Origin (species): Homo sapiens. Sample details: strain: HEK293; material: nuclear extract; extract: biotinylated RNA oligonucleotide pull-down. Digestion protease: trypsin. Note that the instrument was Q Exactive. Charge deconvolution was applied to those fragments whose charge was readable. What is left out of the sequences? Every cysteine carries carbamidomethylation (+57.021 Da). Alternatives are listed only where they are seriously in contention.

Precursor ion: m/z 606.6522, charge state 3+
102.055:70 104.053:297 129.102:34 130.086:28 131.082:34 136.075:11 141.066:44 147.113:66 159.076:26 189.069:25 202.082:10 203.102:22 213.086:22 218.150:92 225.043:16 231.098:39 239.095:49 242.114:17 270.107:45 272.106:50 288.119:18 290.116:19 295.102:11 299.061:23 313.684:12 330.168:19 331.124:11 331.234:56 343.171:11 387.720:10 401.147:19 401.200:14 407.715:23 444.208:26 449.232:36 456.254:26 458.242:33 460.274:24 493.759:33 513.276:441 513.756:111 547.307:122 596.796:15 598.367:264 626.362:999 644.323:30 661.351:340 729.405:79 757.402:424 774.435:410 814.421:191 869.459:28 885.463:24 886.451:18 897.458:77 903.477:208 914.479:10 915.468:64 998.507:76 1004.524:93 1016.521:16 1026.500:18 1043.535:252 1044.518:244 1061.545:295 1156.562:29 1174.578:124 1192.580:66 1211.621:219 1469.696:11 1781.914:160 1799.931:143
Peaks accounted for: 104.053 [imm M]; 387.720 [y7 2+]; 401.200 [internal IEAS]; 757.402 [b7]; 774.435 [y7]; 885.463 [y8-H2O]; 886.451 [y8-NH3]; 897.458 [b9-H2O]; 903.477 [y8]; 915.468 [b9]; 1026.500 [b10-H2O]; 1043.535 [y10-H2O]; 1044.518 [b10]; 1061.545 [y10]
Call: LQMAIEASAESLASLQR (confidence 0.55)
Neutral mass: 1816.935 Da